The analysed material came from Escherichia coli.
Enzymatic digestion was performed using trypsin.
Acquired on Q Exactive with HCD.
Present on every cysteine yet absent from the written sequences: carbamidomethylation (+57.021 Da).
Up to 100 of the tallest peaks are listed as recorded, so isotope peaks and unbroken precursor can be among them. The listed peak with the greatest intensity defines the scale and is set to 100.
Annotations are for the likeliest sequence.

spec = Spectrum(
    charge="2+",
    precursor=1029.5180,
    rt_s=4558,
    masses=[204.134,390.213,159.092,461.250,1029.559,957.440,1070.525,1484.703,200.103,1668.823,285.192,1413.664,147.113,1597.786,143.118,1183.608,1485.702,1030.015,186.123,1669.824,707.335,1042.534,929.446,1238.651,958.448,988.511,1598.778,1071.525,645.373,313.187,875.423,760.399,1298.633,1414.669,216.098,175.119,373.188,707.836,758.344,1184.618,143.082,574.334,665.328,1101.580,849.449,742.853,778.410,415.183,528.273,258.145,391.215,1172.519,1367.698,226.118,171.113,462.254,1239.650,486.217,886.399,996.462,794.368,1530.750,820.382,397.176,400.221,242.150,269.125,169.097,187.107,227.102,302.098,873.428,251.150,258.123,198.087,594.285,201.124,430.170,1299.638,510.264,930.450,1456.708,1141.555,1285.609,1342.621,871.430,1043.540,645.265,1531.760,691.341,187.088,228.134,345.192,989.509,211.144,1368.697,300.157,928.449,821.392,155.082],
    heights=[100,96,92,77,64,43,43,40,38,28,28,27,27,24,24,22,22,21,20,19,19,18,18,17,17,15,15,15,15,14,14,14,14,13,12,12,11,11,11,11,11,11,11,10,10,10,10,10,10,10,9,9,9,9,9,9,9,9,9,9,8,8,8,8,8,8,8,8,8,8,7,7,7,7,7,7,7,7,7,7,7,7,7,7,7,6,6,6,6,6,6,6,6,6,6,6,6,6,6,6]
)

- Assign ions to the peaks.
  147.113 y1 +K, 204.134 y2 +G, 390.213 y3 +W, 461.250 y4 +A, 574.334 y5 +I, 645.373 y6 +A, 760.399 y7 +D, 875.423 y8 +D, 988.511 y9 +I, 1238.651 y11 +HL, 1367.698 y12 +E, 1530.750 y13 +Y, 873.428 y15++ +SQ, 143.082 b2 +AA, 200.103 b3 +G, 313.187 b4 +L, 400.221 b5 +S, 528.273 b6 +Q, 691.341 b7 +Y, 820.382 b8 +E, 957.440 b9 +H, 1070.525 b10 +L, 1183.608 b11 +I, 1298.633 b12 +D, 1413.664 b13 +D, 707.335 b13++, 1484.703 b14 +A, 742.853 b14++, 1597.786 b15 +I, 1668.823 b16 +A, 186.123 y2-H2O, 187.107 y2-NH3, 373.188 y3-NH3, 510.264 b6-H2O, 285.192 a4, 929.446 a9, 1042.534 a10, 1456.708 a14, 143.118 int(GL-CO), 171.113 int(GL), 198.087 int(SQ-H2O), 201.124 int(LS), 216.098 int(SQ), 242.150 int(AGL), 251.150 int(HL), 258.123 int(AW), 258.145 int(GLS), 300.157 int(DAI), 302.098 int(DDA), 415.183 int(IDDA), 430.170 int(YEH), 159.092 Imm-W, 391.215 y3 isotope, 462.254 y4 isotope, 707.836 b13++ isotope, 821.392 b8 isotope, 930.450 a9 isotope, 958.448 b9 isotope, 989.509 y9 isotope, 1043.540 a10 isotope, 1071.525 b10 isotope, 1184.618 b11 isotope, 1239.650 y11 isotope, 1299.638 b12 isotope, 1368.697 y12 isotope, 1414.669 b13 isotope, 1485.702 b14 isotope, 1531.760 y13 isotope, 1598.778 b15 isotope, 1669.824 b16 isotope

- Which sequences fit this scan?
  AAGLSQYEHLIDDAIAWGK - confident, 99%

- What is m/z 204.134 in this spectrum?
  That's y2 at m/z 204.134, in other words the last 2 residues (GK), charge 1+.

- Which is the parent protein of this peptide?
  Transaldolase A (talA, P0A869), residues 41 to 59.

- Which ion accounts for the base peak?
  The peak at m/z 204.134 is y2: the last 2 residues (GK), charge 1+.